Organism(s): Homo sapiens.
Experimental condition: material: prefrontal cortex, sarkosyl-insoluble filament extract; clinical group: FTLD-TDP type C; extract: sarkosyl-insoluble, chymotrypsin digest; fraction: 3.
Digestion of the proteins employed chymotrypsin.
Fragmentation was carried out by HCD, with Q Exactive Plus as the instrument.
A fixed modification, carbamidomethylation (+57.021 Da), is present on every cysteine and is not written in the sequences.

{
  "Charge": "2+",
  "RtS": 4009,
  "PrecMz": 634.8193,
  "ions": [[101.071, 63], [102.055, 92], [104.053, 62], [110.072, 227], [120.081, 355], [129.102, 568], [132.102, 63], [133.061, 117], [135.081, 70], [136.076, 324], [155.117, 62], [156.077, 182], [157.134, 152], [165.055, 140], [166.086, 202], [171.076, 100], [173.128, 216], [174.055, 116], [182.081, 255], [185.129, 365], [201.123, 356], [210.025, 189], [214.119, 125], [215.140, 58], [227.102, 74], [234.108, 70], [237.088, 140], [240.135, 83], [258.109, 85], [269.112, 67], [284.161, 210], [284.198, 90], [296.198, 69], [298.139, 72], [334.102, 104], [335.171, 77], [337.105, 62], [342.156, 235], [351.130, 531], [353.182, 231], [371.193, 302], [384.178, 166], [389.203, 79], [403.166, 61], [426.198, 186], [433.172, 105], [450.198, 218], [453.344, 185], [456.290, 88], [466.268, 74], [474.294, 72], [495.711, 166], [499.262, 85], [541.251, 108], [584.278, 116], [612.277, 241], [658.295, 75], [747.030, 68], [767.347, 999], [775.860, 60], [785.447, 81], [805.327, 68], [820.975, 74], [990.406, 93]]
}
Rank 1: LSTSIPEAQWH (confidence 99%)
Modifications: none; Elemental formula: C57H85N15O18; Calculated mass: 1267.6197 Da; Intensity explained: 36%; From protein: Fatty acid synthase (FASN, P49327); Protein positions: 713-723; Protein's organism: Homo sapiens; Neutral mass: 1267.624 Da; Peptide ends: one end was not made by the enzyme
Explained peaks: [(156.08, "y1"), (342.16, "y2"), (541.25, "y4"), (767.35, "y6"), (384.18, "y6++"), (201.12, "b2"), (389.20, "b4"), (284.16, "b3-H2O"), (371.19, "b4-H2O"), (173.13, "a2"), (298.14, "int(PEA)"), (426.20, "int(PEAQ)"), (612.28, "int(PEAQW)"), (101.07, "imm Q"), (102.06, "imm E"), (110.07, "imm H")]